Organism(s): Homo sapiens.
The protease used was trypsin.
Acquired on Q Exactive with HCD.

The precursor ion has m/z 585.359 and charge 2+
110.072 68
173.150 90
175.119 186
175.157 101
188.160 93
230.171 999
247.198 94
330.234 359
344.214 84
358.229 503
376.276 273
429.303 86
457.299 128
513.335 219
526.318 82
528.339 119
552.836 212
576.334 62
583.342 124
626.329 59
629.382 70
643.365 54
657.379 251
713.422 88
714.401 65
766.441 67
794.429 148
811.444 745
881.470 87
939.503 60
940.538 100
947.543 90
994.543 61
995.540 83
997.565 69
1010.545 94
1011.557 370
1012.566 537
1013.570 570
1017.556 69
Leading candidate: [TMT6plex]-GGLAEHK[TMT6plex] - 0.98
Molecular formula: C46[13C]8H90N12[15N]2O14 | From protein: Decorin (DCN, P07585) | Residues: 286-292 | Taxon: Homo sapiens | Peptide ends: one end was not made by the enzyme | Residues whose order the peaks leave open: G1-G2
Fragment ions:
376.276,y1 +K[TMT6plex]
513.335,y2 +H
713.422,y4 +AE
344.214,b2 +[TMT6plex]-GG
457.299,b3 +L
528.339,b4 +A
657.379,b5 +E
794.429,b6 +H
429.303,a3
629.382,a5
766.441,a6
110.072,imm H
230.171,cleaved tag